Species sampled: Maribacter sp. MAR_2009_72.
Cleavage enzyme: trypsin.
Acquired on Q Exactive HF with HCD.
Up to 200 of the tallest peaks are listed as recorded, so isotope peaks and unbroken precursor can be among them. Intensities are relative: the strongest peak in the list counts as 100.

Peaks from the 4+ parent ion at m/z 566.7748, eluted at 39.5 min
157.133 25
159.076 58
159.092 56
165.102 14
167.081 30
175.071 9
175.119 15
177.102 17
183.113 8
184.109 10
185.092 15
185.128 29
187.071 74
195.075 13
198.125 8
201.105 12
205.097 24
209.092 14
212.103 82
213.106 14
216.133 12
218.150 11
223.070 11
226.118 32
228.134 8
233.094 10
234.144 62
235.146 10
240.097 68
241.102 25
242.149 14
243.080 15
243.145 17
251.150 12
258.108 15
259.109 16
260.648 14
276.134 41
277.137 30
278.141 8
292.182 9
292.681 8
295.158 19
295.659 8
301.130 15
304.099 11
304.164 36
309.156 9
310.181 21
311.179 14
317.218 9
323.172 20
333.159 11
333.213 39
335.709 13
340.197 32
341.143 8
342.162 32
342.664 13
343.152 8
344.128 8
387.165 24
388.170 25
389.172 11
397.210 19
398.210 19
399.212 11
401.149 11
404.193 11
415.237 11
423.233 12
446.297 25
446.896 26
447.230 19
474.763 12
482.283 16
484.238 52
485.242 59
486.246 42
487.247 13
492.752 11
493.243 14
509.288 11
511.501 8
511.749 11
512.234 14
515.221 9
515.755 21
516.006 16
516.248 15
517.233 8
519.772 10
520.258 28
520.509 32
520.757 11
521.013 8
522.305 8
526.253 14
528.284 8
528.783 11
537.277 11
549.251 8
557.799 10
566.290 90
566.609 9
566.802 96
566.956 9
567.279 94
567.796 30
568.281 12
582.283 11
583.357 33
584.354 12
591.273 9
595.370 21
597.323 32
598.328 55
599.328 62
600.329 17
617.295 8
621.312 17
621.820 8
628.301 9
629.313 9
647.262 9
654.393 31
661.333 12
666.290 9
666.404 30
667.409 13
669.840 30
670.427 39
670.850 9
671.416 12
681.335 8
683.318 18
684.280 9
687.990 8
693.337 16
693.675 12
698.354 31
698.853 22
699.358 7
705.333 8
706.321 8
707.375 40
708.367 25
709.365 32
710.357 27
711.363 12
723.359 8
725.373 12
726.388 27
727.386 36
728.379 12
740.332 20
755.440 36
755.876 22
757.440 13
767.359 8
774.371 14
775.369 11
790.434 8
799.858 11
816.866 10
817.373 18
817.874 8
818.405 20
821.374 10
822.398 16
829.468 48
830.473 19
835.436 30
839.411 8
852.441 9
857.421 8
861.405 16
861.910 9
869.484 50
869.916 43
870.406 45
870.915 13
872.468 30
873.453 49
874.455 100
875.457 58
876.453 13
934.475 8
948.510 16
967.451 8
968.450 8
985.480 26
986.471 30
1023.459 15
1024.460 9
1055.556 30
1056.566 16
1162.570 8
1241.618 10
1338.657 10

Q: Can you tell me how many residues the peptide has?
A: Length: 21 residues.

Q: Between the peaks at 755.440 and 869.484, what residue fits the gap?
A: The separation is 114.044, consistent with asparagine (N) at residue mass 114.043.

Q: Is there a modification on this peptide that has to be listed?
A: Yes. Modification list: deamidation on N8.

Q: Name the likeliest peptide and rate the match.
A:
* ADPNKPMN[Deamidated]GPGEWNTAHIVSK 95%

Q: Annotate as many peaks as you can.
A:
a(2): 159.076
imm(W): 159.092
b(2): 187.071
int(GPG): 212.103
int(GPG)+i: 213.106
y(2)-H2O: 216.133
y(2): 234.144
y(2)+i: 235.146
y(5)^2: 292.182
y(3): 333.213
int(PNK): 340.197
int(GPGE): 341.143
int(PMN[Deamidated]): 344.128
int(PMN[Deamidated]G): 401.149
int(TAHI): 423.233
y(4): 446.297
y(12)^3: 446.896
y(12)^3+i: 447.230
b(10)^2: 512.234
y(9)-NH3^2: 519.772
y(19)^4: 520.258
y(19)^4+i: 520.509
y(19)^4+2i: 520.757
y(19)^4+3i: 521.013
b(5): 526.253
y(9)^2: 528.284
y(9)^2+i: 528.783
y(5): 583.357
y(11)^2: 621.312
y(6): 654.393
y(12)-NH3^2: 661.333
y(12)^2: 669.840
int(PNKPMN[Deamidated]): 683.318
y(19)^3: 693.337
y(19)^3+i: 693.675
y(13)^2: 698.354
y(13)^2+i: 698.853
y(13)^2+2i: 699.358
y(7): 755.440
y(14)^2: 755.876
y(15)^2: 821.374
y(16)-NH3^2: 861.405
y(16)-NH3^2+i: 861.910
y(8): 869.484
y(16)^2: 869.916
b(10): 1023.459
b(10)+i: 1024.460
y(9): 1055.556
y(9)+i: 1056.566
y(11): 1241.618